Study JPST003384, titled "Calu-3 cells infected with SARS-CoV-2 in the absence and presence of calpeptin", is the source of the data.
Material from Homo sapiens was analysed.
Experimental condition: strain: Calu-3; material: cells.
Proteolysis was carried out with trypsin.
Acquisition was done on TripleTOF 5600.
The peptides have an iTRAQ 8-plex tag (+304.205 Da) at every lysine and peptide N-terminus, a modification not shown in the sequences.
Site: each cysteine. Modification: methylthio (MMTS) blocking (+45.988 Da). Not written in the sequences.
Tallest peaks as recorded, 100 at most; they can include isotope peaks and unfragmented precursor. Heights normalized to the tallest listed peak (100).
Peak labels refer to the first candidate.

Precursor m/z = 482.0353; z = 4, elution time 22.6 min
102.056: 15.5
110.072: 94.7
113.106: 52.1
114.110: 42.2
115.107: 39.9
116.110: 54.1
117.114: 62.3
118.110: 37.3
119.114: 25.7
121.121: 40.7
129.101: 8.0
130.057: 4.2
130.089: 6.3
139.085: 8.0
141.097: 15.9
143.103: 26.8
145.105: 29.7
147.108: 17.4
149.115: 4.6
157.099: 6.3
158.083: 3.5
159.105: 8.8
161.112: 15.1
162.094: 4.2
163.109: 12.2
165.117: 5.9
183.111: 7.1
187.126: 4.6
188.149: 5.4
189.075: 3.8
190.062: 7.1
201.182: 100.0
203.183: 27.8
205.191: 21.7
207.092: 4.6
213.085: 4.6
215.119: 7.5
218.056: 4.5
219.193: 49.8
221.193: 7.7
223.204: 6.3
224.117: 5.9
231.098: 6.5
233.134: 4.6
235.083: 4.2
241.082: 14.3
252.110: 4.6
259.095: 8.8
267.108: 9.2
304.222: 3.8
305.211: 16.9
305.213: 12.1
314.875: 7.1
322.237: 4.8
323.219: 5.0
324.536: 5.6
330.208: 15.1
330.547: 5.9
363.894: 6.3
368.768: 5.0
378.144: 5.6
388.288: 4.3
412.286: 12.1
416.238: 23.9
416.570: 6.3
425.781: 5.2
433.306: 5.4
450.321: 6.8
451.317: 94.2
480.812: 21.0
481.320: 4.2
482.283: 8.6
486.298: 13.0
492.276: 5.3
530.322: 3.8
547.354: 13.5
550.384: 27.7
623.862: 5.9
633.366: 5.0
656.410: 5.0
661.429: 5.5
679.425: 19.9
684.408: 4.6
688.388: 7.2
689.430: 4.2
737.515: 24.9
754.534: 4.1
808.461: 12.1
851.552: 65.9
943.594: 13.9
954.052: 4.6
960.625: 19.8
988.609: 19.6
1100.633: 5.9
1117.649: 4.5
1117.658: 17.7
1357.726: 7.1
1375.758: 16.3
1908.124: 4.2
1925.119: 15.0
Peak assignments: 451.317 y1 +K, 550.384 y2 +V, 679.425 y3 +E, 808.461 y4 +E, 737.515 b1 +K, 851.552 b2 +N, 988.609 b3 +H, 330.208 b3+++, 1117.658 b4 +E, 623.862 b5++ +E, 416.238 b5+++, 1375.758 b6 +E, 688.388 b6++, 492.276 b7+++ +V, 433.306 y1-H2O, 661.429 y3-H2O, 486.298 b3-NH3++, 1100.633 b4-NH3, 1357.726 b6-H2O, 960.625 a3, 1925.119 precursor, 252.110 internal NH, 267.108 internal HE, 102.056 Imm-E, 110.072 Imm-H, 305.211 intact tag, 113.106 reporter, 114.110 reporter, 115.107 reporter, 116.110 reporter, 117.114 reporter, 118.110 reporter, 119.114 reporter, 121.121 reporter, 416.570 b5+++ 13C
Possible identities:
#1 KNHEEEVK (99%)
Monoisotopic mass: 1924.1146 Da | Precursor error: -1.3 ppm | Cleavages seen: 7 of 7 | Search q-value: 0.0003 | Protein: Keratin, type I cytoskeletal 18 (KRT18, P05783) | Species: Homo sapiens | Precursor neutral mass: 1924.112 Da | Residues the ladder does not order: none